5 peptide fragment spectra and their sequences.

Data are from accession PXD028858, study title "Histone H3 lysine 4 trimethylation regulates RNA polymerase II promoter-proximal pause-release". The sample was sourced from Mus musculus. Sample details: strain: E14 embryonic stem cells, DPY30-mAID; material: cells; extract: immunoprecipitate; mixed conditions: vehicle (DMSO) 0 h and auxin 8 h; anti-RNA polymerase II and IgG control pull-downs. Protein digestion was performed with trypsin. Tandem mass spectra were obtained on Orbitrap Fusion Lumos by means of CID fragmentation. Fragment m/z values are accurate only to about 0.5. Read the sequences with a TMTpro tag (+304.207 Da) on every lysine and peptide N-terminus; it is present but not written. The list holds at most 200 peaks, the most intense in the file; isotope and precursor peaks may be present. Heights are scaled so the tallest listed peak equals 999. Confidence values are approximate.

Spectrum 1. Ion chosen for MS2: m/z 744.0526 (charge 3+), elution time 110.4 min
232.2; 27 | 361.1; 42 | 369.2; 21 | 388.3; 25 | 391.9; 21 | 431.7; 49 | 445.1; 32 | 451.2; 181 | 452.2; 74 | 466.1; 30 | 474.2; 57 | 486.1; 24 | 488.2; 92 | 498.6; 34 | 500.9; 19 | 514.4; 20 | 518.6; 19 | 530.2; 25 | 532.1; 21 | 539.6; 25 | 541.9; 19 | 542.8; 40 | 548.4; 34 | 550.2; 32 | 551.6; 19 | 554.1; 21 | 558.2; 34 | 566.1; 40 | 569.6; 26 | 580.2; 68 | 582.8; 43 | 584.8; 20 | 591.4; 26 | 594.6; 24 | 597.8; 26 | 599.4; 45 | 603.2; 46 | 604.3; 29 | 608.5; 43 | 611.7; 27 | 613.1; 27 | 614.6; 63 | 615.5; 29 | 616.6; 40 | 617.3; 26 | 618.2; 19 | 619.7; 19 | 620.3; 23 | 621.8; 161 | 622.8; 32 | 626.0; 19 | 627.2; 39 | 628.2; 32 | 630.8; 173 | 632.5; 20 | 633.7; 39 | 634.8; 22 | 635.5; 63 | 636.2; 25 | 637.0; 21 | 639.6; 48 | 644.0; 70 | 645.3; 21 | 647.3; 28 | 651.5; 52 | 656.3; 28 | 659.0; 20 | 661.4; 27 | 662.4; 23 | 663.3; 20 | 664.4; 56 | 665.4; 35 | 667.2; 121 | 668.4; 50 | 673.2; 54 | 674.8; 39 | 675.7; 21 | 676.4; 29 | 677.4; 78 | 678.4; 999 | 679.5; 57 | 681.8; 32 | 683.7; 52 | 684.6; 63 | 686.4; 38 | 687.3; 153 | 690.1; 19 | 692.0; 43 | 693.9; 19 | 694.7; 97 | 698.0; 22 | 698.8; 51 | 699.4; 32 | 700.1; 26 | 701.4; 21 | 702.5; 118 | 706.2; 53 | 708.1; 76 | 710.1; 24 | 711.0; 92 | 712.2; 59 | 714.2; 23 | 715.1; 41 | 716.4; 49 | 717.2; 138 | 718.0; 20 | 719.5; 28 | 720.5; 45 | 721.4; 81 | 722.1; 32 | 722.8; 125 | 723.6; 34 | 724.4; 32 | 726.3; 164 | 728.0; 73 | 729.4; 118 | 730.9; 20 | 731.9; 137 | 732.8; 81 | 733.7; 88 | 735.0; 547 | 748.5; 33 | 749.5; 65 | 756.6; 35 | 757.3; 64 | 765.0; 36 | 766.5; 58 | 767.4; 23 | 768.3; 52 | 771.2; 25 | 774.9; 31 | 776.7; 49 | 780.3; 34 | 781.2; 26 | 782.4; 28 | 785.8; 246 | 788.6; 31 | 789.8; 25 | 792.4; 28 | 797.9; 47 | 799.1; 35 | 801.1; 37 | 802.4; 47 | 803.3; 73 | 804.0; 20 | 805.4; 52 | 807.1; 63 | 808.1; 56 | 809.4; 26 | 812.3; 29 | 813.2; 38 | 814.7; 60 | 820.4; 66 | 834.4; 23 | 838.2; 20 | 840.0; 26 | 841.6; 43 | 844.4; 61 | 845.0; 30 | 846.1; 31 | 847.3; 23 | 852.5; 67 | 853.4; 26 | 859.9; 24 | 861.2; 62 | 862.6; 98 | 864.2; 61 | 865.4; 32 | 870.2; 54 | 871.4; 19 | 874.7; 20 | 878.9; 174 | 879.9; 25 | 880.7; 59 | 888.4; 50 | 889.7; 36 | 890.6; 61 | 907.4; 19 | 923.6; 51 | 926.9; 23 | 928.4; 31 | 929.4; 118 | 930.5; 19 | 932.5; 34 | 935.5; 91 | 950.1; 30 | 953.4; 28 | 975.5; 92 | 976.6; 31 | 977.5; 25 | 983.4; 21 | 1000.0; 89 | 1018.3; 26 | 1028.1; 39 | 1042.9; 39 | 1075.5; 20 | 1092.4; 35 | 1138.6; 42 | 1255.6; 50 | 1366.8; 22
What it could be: {"M(+15.99)PSLIIYDIM(+15.99)NELEGR": 0.90}
Matched peaks:
b12^2+	878.9
y6	717.2
b5	862.6
b6	975.5
b13^2+	935.5
b14^2+	1000.0
a4	721.4
y4	474.2
y10	1255.6
b7	1138.6
b6 isotope	976.6
b3	636.2
b9	1366.8

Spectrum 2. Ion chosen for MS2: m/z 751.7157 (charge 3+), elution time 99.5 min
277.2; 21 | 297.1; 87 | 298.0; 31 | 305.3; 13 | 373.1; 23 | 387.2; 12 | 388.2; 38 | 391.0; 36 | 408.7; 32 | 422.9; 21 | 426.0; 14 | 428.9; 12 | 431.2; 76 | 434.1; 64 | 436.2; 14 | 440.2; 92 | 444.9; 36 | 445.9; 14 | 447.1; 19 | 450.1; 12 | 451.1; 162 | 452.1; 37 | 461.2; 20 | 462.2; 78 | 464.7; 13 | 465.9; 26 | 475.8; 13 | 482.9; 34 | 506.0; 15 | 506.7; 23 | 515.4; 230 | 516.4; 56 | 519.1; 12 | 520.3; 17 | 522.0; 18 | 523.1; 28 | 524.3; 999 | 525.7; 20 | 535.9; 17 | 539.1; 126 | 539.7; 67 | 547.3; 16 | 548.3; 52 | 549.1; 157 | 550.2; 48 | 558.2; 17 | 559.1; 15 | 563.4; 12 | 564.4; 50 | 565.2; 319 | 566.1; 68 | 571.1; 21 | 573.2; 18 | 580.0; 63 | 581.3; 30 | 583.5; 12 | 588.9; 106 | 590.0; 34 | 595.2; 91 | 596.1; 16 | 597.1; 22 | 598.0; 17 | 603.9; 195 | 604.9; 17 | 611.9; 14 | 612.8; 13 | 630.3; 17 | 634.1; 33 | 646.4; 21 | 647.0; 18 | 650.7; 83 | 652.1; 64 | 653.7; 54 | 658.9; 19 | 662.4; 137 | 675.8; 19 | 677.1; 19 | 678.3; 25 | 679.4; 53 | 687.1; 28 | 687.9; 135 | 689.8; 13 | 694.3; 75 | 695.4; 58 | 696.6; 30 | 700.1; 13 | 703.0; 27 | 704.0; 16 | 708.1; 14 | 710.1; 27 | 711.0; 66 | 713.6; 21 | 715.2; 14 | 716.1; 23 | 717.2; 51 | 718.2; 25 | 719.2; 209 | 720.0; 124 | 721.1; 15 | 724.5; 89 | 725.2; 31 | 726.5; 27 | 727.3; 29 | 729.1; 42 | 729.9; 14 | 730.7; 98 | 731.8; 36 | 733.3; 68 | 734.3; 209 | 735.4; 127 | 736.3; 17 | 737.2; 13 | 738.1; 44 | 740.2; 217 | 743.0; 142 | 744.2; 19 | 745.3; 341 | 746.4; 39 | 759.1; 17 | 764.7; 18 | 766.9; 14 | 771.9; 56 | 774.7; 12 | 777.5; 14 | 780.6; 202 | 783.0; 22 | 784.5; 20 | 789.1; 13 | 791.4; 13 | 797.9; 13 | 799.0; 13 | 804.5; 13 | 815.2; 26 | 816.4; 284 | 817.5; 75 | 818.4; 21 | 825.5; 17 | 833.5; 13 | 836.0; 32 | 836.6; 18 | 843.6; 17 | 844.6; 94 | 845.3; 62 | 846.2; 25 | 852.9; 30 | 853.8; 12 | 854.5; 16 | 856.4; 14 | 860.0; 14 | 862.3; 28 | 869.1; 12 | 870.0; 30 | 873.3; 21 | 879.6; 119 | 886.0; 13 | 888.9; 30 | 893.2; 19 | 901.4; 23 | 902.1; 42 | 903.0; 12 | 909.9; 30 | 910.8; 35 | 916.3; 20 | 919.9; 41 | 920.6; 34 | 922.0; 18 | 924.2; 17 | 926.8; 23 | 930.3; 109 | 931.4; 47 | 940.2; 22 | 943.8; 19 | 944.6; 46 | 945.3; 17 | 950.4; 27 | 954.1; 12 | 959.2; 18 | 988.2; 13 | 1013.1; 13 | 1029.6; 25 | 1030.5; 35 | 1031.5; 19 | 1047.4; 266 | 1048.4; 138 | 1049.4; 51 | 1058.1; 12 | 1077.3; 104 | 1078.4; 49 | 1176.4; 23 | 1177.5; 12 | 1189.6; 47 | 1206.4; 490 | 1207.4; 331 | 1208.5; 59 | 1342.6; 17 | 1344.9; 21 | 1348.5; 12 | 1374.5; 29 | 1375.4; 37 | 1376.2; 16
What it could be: {"EDPVANM(+15.99)EPAQGENK": 0.99}
Matched peaks:
y7^2+	524.3
b8	1206.4
b4	745.3
b8 isotope	1207.4
y2	565.2
b5	816.4
y7	1047.4
y10^2+	719.2
y4-NH3	734.3
b12^2+	780.6
b8^2+	603.9
y1	451.1
b2	549.1
b11-H2O^2+	743.0
y7 isotope	1048.4
y9^2+	662.4
b10^2+	687.9
y4-NH3 isotope	735.4
b7^2+	539.1
b6	930.3
y8^2+	588.9
b7	1077.3
y5^2+	440.2
b5 isotope	817.5
y3	694.3
y2 isotope	566.1
b7 isotope	1078.4
b2 isotope	550.2
b6 isotope	931.4
b4 isotope	746.4
y1 isotope	452.1
b10	1374.5
y6	950.4
y8	1176.4
y8 isotope	1177.5

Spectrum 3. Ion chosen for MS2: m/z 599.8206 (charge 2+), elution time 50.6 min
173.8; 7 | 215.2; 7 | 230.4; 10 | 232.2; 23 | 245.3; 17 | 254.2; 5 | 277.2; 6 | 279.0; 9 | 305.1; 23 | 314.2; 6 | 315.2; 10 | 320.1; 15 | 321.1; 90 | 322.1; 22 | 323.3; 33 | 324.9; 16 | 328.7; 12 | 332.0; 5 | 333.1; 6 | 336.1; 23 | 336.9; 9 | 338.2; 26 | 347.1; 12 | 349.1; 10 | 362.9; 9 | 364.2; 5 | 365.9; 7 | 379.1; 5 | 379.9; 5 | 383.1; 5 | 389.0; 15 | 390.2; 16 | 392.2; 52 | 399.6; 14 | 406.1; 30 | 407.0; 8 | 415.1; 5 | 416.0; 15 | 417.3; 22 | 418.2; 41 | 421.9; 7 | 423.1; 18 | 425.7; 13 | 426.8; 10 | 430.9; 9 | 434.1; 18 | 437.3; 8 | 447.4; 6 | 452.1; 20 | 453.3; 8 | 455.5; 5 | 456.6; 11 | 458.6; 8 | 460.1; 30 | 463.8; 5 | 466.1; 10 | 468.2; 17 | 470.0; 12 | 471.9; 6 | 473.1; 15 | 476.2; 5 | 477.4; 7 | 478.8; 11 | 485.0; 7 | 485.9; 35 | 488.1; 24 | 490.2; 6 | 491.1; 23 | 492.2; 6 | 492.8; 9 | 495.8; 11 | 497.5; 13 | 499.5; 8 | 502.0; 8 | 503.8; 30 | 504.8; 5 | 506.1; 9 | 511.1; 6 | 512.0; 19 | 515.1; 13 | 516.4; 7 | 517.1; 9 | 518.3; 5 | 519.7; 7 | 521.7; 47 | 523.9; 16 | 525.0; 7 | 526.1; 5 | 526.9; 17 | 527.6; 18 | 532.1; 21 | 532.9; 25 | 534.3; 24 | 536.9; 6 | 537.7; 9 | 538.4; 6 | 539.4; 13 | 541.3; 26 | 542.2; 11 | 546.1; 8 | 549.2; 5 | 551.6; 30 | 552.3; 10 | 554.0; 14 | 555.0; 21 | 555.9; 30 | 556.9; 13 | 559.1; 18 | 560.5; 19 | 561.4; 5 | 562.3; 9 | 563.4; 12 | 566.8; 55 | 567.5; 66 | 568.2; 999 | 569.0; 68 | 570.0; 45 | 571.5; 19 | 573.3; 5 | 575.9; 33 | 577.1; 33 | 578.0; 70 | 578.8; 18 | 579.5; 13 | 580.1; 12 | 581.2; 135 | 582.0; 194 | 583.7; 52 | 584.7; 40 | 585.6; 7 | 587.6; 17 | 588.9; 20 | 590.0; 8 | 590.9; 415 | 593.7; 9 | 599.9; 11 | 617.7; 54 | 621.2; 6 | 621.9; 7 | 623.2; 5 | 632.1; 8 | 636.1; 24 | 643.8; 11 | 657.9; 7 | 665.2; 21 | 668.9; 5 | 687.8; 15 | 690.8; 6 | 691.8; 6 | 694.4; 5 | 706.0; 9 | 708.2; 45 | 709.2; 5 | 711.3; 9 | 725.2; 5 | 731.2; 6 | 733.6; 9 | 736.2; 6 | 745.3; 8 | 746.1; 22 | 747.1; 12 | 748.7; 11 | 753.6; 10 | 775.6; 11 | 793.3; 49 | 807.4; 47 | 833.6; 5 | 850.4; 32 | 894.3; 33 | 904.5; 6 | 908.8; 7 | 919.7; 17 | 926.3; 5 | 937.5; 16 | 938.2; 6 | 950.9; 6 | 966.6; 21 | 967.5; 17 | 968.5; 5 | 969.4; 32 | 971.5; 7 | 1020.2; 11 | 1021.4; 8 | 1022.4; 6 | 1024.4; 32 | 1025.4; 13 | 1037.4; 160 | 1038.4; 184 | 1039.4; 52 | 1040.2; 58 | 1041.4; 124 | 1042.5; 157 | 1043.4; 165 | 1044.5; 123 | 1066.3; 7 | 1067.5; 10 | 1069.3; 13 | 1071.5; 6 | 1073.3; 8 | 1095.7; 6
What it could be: {"SVSSQGSSR": 0.90}
Matched peaks:
p-H2O^2+	590.9
b1	392.2
b5	793.3
y8	807.4
y7	708.2
b8	1024.4
b6	850.4
y4	406.1
y5	534.3
b2	491.1
b4	665.2
b8 isotope	1025.4
y4 isotope	407.0
b2 isotope	492.2
y7 isotope	709.2

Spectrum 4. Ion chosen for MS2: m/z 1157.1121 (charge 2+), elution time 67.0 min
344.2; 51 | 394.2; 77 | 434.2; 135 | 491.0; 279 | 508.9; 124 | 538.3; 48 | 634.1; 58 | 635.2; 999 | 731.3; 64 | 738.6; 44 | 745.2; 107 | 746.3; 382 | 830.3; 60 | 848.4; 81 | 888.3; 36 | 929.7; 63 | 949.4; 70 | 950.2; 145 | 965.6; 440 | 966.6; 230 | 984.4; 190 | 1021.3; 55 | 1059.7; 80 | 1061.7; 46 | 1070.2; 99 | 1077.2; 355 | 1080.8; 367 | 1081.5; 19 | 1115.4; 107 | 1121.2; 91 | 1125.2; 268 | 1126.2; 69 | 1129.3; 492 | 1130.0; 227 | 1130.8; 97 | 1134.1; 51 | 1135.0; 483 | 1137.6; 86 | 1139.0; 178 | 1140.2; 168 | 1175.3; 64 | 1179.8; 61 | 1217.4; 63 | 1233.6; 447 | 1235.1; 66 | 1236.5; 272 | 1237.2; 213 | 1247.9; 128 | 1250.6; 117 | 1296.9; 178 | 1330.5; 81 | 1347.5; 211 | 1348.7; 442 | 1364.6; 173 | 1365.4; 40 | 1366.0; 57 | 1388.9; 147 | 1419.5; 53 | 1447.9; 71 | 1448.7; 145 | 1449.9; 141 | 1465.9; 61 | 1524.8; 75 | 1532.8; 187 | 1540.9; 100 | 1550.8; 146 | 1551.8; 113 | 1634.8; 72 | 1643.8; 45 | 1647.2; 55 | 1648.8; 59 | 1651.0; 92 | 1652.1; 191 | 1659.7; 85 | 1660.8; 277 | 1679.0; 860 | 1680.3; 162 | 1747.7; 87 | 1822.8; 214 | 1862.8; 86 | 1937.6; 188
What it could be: {"ADGNSVTQGVDTTQPSK": 0.99}
Matched peaks:
y3	635.2
b14	1679.0
b10	1233.6
b11	1348.7
y6	965.6
y7	1080.8
b8	1077.2
b2	491.0
b14-H2O	1660.8
y9	1236.5
y6 isotope	966.6
y15	1822.8
b13-H2O	1532.8
y10	1364.6
b13	1550.8
y11-NH3	1448.7
y1-NH3	434.2
b13 isotope	1551.8
a15 or y14-H2O	1747.7
b16	1862.8
b11-H2O	1330.5
b6	848.4
y13-NH3	1634.8
b7	949.4
b5-H2O	731.3
y11	1465.9
b6-H2O	830.3
a4	634.1
y2	538.3

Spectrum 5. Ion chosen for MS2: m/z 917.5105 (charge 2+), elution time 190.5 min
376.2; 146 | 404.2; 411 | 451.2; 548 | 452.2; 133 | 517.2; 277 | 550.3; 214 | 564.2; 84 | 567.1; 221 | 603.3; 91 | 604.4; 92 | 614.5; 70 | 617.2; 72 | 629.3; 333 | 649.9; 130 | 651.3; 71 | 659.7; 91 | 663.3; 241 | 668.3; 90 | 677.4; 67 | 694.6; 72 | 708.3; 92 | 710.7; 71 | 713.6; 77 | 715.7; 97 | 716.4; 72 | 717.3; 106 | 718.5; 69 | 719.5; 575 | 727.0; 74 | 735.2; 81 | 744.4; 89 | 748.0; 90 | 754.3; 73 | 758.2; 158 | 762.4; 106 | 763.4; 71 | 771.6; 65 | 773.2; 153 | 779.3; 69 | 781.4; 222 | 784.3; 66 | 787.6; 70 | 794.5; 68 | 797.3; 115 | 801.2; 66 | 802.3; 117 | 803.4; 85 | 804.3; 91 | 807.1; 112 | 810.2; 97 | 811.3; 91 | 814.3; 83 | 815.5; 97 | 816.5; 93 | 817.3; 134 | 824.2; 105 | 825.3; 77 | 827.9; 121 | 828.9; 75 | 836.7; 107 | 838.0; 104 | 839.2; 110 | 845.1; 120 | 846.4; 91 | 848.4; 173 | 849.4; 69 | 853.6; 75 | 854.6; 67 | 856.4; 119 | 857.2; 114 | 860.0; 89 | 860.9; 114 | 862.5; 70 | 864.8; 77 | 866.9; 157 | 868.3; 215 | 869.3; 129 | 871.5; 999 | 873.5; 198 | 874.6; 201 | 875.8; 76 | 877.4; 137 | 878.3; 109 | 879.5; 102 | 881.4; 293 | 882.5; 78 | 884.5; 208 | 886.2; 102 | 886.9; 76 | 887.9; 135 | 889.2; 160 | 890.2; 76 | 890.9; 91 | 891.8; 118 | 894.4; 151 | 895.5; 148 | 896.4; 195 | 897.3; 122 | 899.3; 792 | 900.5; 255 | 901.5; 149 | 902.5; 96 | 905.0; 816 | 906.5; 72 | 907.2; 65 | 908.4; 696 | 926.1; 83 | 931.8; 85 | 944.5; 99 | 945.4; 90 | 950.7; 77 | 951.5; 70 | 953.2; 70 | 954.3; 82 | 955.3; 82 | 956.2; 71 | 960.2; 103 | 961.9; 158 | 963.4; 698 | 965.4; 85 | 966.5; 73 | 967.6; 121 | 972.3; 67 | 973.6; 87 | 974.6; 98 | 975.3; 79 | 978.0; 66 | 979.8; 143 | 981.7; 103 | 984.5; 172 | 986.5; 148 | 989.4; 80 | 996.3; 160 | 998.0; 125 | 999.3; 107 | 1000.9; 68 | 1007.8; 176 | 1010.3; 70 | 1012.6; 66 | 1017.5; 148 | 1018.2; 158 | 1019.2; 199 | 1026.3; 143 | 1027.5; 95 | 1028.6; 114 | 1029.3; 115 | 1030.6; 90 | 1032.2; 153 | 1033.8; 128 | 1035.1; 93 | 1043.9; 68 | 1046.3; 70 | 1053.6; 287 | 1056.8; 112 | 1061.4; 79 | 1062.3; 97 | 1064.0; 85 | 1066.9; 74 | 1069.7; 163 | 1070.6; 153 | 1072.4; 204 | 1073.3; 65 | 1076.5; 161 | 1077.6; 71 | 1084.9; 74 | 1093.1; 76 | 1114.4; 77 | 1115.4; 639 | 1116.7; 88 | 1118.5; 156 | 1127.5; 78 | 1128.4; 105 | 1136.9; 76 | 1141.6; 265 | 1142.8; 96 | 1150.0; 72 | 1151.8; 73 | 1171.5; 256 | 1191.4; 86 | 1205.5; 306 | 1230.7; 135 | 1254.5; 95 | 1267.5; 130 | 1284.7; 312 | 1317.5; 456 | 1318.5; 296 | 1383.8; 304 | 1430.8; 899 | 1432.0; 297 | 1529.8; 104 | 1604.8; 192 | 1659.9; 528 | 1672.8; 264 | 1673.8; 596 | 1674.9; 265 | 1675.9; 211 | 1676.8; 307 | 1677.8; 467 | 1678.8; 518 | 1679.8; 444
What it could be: {"VISDEDLELLLDR": 0.99}
Matched peaks:
y7	871.5
y12	1430.8
b6	963.4
p-H2O^2+	908.4
y9	1115.4
b4	719.5
b12	1659.9
y11	1317.5
b1	404.2
y5	629.3
b8	1205.5
b2	517.2
b5	848.4
b7	1076.5
y6	758.2
y8	986.5
a1	376.2
y10	1230.7
b3	604.4
y7-H2O	853.6
b7 isotope	1077.6
b5 isotope	849.4